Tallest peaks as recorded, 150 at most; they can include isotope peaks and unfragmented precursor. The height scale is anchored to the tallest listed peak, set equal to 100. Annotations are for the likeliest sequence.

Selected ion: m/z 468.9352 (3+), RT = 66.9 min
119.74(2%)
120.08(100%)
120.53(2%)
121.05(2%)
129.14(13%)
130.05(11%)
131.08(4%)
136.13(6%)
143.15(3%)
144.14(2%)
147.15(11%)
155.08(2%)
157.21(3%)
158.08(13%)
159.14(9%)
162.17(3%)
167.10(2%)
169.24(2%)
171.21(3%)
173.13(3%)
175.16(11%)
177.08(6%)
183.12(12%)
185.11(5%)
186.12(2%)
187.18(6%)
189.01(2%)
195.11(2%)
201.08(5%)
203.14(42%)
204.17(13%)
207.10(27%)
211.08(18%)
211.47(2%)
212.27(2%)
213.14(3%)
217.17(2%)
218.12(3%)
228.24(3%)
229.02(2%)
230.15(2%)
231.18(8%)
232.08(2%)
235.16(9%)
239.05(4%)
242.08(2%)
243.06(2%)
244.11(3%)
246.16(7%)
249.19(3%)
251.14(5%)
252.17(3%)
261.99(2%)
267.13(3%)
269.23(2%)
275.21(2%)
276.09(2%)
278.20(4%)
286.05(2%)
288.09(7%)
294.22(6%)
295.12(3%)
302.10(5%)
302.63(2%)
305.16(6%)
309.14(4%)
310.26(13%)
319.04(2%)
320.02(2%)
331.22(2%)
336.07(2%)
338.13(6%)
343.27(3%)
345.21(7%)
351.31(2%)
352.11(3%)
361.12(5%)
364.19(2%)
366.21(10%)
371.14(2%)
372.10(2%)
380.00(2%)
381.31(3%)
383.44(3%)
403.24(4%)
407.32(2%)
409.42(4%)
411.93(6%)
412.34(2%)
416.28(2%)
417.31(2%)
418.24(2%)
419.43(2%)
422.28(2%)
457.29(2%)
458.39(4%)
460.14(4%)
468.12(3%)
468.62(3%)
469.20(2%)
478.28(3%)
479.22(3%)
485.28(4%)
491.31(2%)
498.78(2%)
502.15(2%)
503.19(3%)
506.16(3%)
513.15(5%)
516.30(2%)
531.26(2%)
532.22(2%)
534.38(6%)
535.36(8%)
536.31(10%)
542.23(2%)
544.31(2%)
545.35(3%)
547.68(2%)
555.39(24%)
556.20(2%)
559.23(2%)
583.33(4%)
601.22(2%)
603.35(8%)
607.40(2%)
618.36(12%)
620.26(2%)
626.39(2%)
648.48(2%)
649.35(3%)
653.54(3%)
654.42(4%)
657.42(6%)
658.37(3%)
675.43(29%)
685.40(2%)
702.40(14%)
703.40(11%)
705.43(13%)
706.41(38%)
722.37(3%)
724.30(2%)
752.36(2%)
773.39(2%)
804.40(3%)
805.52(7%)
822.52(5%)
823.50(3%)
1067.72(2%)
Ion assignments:
y1: 147.15
y2: 246.16
y3: 345.21
y4: 458.39
y5: 555.39
y6: 702.40
y10: 1067.72
b2: 201.08
b3: 338.13
y1-H2O: 129.14
b2-H2O: 183.12
a3: 310.26
immonium F: 120.08
y5 isotope: 556.20
Peptide: VTHPPNGFPLVVK
Reliability: 99%
Could also be: none found
Mods: none; Molecular formula: C67H105N17O16; Matched intensity: 26%; Cleavages seen: 8 of 12; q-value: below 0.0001; Protein: Ubiquitin carboxyl-terminal hydrolase (AB1Y20_001974, A0AB34J9S7); Neutral mass: 1403.784 Da; Residues the ladder does not order: V1-T2, P4-G7

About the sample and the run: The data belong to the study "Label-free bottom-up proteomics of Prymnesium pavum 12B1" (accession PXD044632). The origin of the sample is Prymnesium parvum. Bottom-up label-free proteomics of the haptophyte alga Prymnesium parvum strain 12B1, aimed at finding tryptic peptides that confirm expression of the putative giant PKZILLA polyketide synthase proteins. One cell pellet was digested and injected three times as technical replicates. Conditions of this sample: strain: 12B1; material: lyophilized cell pellet; extract: tryptic peptides (urea/SDS lysate). The proteins had been digested by trypsin. Spectra were acquired by HCD fragmentation; the instrument was Orbitrap Fusion. MS2 resolution: low (0.5 m/z tolerance).